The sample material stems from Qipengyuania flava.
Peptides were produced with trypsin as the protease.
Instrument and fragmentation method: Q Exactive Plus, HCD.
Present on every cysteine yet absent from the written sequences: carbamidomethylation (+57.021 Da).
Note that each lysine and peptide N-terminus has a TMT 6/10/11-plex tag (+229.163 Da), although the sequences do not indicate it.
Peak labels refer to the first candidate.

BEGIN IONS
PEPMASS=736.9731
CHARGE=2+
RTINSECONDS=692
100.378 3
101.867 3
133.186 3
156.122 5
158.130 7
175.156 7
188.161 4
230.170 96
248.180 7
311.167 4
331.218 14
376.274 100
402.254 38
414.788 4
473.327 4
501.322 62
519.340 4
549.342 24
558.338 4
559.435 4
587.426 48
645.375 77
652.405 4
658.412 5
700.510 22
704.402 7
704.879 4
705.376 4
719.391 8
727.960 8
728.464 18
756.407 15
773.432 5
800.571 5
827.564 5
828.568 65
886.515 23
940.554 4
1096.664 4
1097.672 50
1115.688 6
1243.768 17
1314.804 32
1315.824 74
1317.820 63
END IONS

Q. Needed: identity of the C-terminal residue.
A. The residue is lysine (K).

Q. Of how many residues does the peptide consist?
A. 7 amino acid residues.

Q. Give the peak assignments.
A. 230.17 = tag ion, 376.27 = y1, 549.34 = b6^2, 559.44 = a1, 587.43 = b1, 645.38 = y4, 700.51 = b2, 727.96 = parent-H2O^2, 728.46 = parent-NH3^2, 756.41 = y5-NH3, 773.43 = y5, 800.57 = a3, 828.57 = b3, 886.52 = y6, 1097.67 = b6

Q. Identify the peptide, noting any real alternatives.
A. KLQPGDK
Probability: 90%
Alternatives: n/a

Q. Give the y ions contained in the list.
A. y1, y4, y5 and y6.

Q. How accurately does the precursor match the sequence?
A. Using the theoretical m/z of 736.9738, one obtains an error of -1.0 ppm.

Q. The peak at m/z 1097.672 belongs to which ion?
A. At m/z 1097.672: b6, corresponding to the first 6 residues (KLQPGD), charge 1+.